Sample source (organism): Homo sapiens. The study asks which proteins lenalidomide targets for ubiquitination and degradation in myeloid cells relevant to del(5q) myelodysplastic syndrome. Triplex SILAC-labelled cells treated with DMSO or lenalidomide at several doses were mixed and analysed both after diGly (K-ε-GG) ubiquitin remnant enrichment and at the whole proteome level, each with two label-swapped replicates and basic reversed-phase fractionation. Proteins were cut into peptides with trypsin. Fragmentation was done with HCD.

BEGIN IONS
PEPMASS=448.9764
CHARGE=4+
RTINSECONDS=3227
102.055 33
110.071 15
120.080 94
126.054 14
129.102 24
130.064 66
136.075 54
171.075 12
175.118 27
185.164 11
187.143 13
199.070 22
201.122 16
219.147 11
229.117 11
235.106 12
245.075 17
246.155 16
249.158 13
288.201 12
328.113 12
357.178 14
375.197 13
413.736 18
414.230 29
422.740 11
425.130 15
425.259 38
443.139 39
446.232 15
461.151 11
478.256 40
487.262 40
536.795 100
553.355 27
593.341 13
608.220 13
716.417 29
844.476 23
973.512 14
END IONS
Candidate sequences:
1. ESEDFIVEQYKHLR 99%
Modifications: none | Intensity explained: 75% | Bond coverage: 10 of 13 | Protein match: DNA replication licensing factor MCM6 (MCM6, Q14566) | Residues: 589-602 | Taxon: Homo sapiens
Annotation:
175.12: y1
288.20: y2
425.26: y3
553.36: y4
716.42: y5
844.48: y6
422.74: y6²⁺
973.51: y7
487.26: y7²⁺
536.80: y8²⁺
593.34: y9²⁺
461.15: b4
608.22: b5
414.23: y6-NH3²⁺
478.26: y7-H2O²⁺
199.07: b2-H2O
328.11: b3-H2O
443.14: b4-H2O
102.06: a1
201.12: internal VE-CO
229.12: internal VE
245.08: internal ED
357.18: internal VEQ
110.07: imm. H
120.08: imm. F
136.08: imm. Y